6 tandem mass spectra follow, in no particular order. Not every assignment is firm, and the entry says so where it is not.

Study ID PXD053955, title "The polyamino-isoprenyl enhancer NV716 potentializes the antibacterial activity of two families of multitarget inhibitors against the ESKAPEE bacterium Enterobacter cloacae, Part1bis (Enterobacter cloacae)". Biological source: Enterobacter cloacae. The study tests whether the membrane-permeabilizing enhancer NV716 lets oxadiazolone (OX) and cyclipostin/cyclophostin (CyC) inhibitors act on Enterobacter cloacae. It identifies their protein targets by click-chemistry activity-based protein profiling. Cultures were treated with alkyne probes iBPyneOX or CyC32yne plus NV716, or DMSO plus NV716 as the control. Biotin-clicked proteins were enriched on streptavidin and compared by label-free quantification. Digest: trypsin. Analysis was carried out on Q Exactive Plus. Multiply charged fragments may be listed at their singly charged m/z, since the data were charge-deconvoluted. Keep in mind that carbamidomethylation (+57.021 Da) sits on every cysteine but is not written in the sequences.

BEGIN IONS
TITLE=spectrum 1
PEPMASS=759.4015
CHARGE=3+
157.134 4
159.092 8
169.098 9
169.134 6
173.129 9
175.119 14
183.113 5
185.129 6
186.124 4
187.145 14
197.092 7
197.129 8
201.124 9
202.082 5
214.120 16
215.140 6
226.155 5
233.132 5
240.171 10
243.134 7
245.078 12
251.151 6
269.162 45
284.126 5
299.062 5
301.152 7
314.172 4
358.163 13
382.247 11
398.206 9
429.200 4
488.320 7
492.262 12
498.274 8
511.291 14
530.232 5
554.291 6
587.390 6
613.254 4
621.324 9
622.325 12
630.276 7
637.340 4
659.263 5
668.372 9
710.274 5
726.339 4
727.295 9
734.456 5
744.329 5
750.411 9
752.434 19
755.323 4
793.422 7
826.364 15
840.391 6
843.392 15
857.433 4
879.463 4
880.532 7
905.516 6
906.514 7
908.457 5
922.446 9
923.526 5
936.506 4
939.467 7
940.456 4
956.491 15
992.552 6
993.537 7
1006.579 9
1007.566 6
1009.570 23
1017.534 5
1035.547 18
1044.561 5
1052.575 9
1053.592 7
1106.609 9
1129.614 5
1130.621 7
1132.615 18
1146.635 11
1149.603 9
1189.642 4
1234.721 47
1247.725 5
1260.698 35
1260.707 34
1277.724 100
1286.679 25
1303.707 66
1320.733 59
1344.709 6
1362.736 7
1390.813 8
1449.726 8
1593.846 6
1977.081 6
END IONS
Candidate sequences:
  LSADYIIHDLQTGN[Deamidated]FVTVLR (prob. 0.10)
  LSADYIIHDLQTGNFVTVLR selected as M+1 (prob. 0.10)
  LSADYIIHDLQ[Deamidated]TGNFVTVLR (prob. 0.10)
Fragment assignments (top candidate): 173.13 a2, 175.12 y1, 183.11 b2-H2O, 201.12 b2, 488.32 y4, 587.39 y5, 734.46 y6, 906.51 y8, 936.51 y16-H2O^2, 1007.57 y9

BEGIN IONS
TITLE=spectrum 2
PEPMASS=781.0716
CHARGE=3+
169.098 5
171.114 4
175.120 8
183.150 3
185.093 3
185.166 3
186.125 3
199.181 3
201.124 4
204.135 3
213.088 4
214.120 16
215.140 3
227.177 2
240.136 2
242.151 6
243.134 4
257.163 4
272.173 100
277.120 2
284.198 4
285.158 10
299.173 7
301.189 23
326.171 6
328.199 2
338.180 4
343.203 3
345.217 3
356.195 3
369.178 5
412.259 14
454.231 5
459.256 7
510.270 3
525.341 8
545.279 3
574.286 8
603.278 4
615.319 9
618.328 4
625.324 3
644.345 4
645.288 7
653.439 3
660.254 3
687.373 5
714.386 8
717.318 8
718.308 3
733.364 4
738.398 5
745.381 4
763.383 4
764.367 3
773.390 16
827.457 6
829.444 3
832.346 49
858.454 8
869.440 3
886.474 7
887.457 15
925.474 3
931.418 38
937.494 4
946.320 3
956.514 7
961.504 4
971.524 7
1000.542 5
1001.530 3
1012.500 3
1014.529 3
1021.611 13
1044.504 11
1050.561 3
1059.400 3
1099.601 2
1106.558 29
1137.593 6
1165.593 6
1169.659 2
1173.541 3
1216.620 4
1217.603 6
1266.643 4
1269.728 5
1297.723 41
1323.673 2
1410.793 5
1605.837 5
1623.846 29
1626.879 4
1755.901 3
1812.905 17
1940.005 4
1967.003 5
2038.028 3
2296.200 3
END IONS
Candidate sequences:
  LGLQIKPGVDFEIVN[Deamidated]NESDPR (prob. 0.70)
  LGLQIKPGVDFEIVNN[Deamidated]ESDPR (prob. 0.30)
Fragment assignments (top candidate): 171.11 b2, 175.12 y1, 185.09 internal DP-CO, 213.09 internal DP, 215.14 internal EI-CO, 242.15 internal LQ, 243.13 internal EI, 272.17 y2, 277.12 internal FE, 284.20 b3, 299.17 internal GLQ, 369.18 internal PGVD, 412.26 b4, 525.34 b5, 603.28 y5, 645.29 internal PGVDFE, 653.44 b6, 717.32 y6, 832.35 y7, 931.42 y8, 1021.61 b10, 1044.50 y9, 1173.54 y10, 1269.73 a12, 1297.72 b12, 1410.79 b13

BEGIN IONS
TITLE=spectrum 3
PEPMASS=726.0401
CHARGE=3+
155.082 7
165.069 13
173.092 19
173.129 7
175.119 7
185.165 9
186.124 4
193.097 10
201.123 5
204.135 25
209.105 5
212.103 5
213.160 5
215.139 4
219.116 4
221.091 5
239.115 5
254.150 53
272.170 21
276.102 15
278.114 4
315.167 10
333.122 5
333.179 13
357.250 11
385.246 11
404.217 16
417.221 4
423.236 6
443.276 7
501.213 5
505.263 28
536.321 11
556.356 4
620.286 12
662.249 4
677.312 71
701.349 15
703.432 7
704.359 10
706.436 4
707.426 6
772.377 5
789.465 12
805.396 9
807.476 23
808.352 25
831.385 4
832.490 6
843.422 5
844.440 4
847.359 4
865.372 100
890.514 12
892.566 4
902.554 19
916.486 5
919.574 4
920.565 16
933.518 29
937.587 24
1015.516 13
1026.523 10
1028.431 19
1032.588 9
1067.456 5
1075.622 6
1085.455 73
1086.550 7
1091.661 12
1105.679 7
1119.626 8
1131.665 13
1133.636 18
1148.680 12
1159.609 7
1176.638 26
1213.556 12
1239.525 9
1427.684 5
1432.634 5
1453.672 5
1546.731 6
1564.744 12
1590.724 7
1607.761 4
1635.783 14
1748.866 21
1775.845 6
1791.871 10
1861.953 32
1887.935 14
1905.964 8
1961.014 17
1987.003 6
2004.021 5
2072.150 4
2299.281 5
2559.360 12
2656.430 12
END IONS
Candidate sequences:
  ATVILAHTIK[Carbamyl]GYGMGDTAEGK (prob. 0.90)
Order not shown by the fragments: A1-T2, V3-I4, L5-A6
Fragment assignments: 155.08 b2-H2O, 173.09 b2, 173.13 internal TV-CO, 185.17 internal VI-CO, 186.12 y2-H2O, 193.10 internal GY-CO, 201.12 internal TV, 204.14 y2, 209.11 internal AH, 213.16 internal VI, 215.14 internal TI, 221.09 internal GY, 239.12 internal HT, 254.15 b3-H2O, 278.11 internal GYG, 315.17 y3-H2O, 333.18 y3, 357.25 a4, 385.25 b4, 404.22 y4, 423.24 internal LAHT, 505.26 y5, 620.29 y6, 677.31 y7, 706.44 b7, 789.47 b8-H2O, 807.48 b8, 808.35 y8, 831.39 y16-NH3^2, 847.36 y9-H2O, 865.37 y9, 892.57 a9, 902.55 b9-H2O, 920.57 b9, 1015.52 b20^2, 1028.43 y10, 1067.46 y11-H2O, 1085.46 y11, 1091.66 b10, 1131.67 b11-NH3, 1148.68 b11, 1239.53 y12-NH3, 1453.67 y14-NH3, 1590.72 y15-NH3, 1607.76 y15, 1791.87 y17, 1887.94 y18-NH3, 1987.00 y19-NH3, 2004.02 y19

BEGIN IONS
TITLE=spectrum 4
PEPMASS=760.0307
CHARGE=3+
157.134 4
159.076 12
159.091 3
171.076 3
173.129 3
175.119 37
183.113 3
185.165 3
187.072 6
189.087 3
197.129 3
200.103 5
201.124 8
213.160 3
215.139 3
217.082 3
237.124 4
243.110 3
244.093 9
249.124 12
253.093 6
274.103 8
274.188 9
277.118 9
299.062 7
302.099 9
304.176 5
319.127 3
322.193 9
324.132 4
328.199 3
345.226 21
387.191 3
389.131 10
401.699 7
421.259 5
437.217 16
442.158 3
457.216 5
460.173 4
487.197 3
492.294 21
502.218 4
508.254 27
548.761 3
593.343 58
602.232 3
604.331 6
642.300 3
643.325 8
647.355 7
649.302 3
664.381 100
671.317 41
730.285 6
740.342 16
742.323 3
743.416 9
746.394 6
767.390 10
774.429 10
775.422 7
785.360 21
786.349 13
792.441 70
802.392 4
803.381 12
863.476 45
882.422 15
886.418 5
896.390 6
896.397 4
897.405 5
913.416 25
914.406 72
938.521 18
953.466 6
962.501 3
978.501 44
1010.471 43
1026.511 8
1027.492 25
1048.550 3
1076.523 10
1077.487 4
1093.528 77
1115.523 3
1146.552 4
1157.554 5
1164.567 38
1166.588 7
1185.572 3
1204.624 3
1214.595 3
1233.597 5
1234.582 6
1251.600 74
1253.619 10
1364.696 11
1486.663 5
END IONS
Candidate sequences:
  AIHDAYN[Deamidated]QLSADDAQATFAVR (prob. 0.70)
  AIHDAYNQ[Deamidated]LSADDAQATFAVR (prob. 0.25)
Fragment assignments (top candidate): 157.13 a2, 159.08 internal SA, 173.13 internal LS-CO, 175.12 y1, 183.11 internal LS-H2O, 187.07 internal DA, 200.10 internal AQ, 201.12 internal LS, 244.09 internal N[Deamidated]Q, 249.12 internal TF, 253.09 internal HD, 274.10 internal SAD, 274.19 y2, 302.10 internal ADD, 304.18 b3-H2O, 322.19 b3, 324.13 internal HDA, 328.20 y3-NH3, 345.23 y3, 387.19 internal LSAD, 389.13 internal SADD, 437.22 b4, 487.20 internal HDAY, 492.29 y4, 508.25 b5, 548.76 b10-H2O^2, 593.34 y5, 643.33 a6, 647.36 y6-NH3, 664.38 y6, 671.32 b6, 774.43 y7-H2O, 775.42 y7-NH3, 786.35 b7, 792.44 y7, 863.48 y8, 896.39 b8-H2O, 914.41 b8, 978.50 y9, 1010.47 b9-NH3, 1027.49 b9, 1093.53 y10, 1146.55 y11-H2O, 1164.57 y11, 1185.57 b11, 1233.60 y12-H2O, 1234.58 y12-NH3, 1251.60 y12, 1364.70 y13, 1486.66 b14

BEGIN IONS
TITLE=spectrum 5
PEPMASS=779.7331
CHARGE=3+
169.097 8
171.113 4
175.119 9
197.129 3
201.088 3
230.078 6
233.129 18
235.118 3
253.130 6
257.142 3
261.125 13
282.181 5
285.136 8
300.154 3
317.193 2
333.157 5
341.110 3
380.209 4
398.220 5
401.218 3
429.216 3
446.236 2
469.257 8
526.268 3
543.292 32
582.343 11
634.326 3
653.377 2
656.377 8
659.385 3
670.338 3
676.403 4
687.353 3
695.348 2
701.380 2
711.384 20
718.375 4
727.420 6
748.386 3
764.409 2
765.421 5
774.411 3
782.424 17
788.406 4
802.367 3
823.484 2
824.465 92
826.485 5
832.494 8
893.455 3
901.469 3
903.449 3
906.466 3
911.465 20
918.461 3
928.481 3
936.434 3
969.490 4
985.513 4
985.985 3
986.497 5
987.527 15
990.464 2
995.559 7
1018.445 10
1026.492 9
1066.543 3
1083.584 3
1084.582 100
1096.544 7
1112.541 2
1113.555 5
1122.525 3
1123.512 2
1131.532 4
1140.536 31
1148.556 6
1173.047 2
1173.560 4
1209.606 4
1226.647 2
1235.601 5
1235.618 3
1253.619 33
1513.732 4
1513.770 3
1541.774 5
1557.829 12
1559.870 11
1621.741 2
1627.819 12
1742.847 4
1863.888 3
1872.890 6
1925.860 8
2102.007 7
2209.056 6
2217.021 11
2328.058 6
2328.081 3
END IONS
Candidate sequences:
  HFLALEAEN[Deamidated]NLPYPALPEAAR (prob. 0.95)
  HFLALEAENN[Deamidated]LPYPALPEAAR (prob. 0.05)
Order not shown by the fragments: H1-F2, P14-A15
Fragment assignments (top candidate): 169.10 internal PA, 175.12 y1, 201.09 internal EA, 230.08 internal N[Deamidated]N, 233.13 internal PY-CO, 257.14 a2, 261.13 internal PY, 282.18 internal PAL, 285.14 b2, 317.19 y3, 380.21 b3-H2O, 398.22 b3, 429.22 internal PYPA, 446.24 y4, 469.26 b4, 526.27 y5-NH3, 543.29 y5, 582.34 b5, 656.38 y6, 711.38 b6, 764.41 b7-H2O, 782.42 b7, 824.47 y8, 893.46 b8-H2O, 911.47 b8, 987.53 y9, 1026.49 b9, 1084.58 y10, 1112.54 a10, 1122.53 b10-H2O, 1123.51 b10-NH3, 1140.54 b10, 1235.60 b11-H2O, 1253.62 b11, 1513.73 b13

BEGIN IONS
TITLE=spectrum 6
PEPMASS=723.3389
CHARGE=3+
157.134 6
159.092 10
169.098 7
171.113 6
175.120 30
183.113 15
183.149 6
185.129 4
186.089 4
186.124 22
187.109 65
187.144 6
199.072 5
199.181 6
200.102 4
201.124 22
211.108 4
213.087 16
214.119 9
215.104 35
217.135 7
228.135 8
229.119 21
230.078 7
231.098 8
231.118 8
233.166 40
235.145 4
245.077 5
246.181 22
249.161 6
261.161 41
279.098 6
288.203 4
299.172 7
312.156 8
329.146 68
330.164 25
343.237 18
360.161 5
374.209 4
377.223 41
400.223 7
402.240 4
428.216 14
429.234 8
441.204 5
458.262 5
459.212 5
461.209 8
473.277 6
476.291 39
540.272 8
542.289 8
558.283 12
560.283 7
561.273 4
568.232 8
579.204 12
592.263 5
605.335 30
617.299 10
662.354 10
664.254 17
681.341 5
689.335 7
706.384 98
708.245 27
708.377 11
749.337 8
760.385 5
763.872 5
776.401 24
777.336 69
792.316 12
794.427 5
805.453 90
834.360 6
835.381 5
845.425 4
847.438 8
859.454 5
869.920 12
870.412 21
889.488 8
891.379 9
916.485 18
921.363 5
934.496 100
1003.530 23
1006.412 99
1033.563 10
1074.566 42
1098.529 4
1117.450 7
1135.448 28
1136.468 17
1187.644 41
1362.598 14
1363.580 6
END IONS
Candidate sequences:
  DVNVPDIGGDEVEVTEVMVK plus an aluminium ion in place of three protons (+23.958 Da), site not determined (prob. 0.90)
Fragment assignments: 171.11 internal IG, 183.11 internal VT-H2O, 186.12 internal VN-CO, 187.11 a2, 201.12 internal VT, 211.11 internal EV-H2O, 213.09 internal TE-H2O, 214.12 internal VN, 215.10 b2, 228.14 internal IGG, 229.12 internal EV, 230.08 internal GGD, 231.10 internal TE, 231.12 internal VM, 245.08 internal DE, 246.18 y2, 312.16 internal EVT-H2O, 329.15 b3, 330.16 internal EVT, 360.16 internal EVM, 377.22 y3, 400.22 a4, 428.22 b4, 429.23 internal VEVT, 459.21 internal EVTE, 461.21 internal TEVM, 476.29 y4, 579.20 internal PD[Cation:Al]IGGD, 605.34 y5, 664.25 b6, 706.38 y6, 777.34 b7, 805.45 y7, 834.36 b8, 891.38 b9, 916.49 y8-H2O, 934.50 y8, 1006.41 b10, 1033.56 y9, 1117.45 b11-H2O, 1135.45 b11